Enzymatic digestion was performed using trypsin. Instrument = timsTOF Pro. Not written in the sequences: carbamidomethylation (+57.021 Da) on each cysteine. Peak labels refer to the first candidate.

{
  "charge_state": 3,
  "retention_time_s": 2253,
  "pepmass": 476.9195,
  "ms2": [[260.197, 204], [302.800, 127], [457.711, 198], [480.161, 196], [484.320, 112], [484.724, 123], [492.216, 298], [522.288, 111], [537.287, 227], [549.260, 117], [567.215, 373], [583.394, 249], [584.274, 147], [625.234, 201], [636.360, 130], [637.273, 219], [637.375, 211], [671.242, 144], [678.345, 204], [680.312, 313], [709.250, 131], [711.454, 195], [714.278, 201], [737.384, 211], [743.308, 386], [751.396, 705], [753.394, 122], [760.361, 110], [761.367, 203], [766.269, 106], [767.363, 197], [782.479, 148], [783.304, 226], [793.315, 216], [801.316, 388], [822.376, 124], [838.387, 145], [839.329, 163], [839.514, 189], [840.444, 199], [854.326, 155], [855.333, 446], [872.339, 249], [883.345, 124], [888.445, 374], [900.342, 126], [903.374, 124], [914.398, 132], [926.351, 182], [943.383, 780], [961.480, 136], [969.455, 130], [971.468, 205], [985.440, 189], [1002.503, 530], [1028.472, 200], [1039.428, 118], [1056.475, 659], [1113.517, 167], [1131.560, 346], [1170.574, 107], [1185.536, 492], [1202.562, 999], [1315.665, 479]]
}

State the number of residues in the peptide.
It has 13 residues.

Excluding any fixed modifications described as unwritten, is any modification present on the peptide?
Modifications to report: none.

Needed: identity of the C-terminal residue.
That is lysine (K).

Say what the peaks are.
mz,ion
260.197,y2 +IK
636.360,y6
751.396,y7 +D
888.445,y8 +H
1002.503,y9 +N
1131.560,y10 +E
1202.562,y11 +A
1315.665,y12 +I
678.345,b6
1113.517,y10-H2O
1185.536,y11-NH3

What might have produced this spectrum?
IIAENHDFSAAIK (prob. 0.99)

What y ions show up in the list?
y2, y6, y7, y8, y9, y10, y11 and y12.

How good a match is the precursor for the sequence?
Theoretical m/z = 476.9209, thus error = -2.9 ppm.